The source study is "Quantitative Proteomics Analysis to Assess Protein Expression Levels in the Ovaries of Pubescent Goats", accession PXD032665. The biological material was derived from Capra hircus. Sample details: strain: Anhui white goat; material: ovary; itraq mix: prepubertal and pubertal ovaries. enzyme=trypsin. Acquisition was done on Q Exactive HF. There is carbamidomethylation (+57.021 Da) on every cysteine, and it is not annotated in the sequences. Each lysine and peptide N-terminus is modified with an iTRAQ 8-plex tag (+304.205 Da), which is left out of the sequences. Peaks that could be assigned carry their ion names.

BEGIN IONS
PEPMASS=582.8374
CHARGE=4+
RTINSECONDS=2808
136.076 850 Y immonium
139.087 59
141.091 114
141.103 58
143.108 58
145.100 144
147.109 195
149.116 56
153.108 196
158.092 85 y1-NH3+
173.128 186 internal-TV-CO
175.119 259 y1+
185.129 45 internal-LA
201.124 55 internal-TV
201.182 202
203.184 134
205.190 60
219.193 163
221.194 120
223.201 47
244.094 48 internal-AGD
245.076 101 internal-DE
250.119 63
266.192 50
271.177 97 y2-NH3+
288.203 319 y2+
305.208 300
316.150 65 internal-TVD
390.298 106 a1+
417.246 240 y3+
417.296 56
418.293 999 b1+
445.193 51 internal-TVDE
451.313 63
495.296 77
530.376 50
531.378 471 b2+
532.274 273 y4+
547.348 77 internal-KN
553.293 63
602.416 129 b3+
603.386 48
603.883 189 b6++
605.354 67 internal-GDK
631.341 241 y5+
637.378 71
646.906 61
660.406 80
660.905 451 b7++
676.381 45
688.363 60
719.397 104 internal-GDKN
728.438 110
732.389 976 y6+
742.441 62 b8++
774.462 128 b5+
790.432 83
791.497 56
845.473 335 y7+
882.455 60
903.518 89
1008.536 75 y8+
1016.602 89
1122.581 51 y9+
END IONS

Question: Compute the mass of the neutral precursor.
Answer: Result 2327.320 Da; calc: (m/z − 1.00728) × 4.

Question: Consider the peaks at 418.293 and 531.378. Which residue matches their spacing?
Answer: Gap 113.085: leucine or isoleucine (L/I), residue mass 113.084.

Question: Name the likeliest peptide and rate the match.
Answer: ILAGDKNYITVDELR [high]

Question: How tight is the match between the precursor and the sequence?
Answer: m/z (calc) = 582.8400; error = -4.5 ppm.

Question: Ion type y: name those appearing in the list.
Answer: y1, y2, y3, y4, y5, y6, y7, y8 and y9.

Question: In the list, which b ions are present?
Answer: b1, b2, b3, b5, b6, b7 and b8.

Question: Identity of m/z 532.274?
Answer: The m/z 532.274 peak is y4+, meaning the last 4 residues (DELR), charge 1+.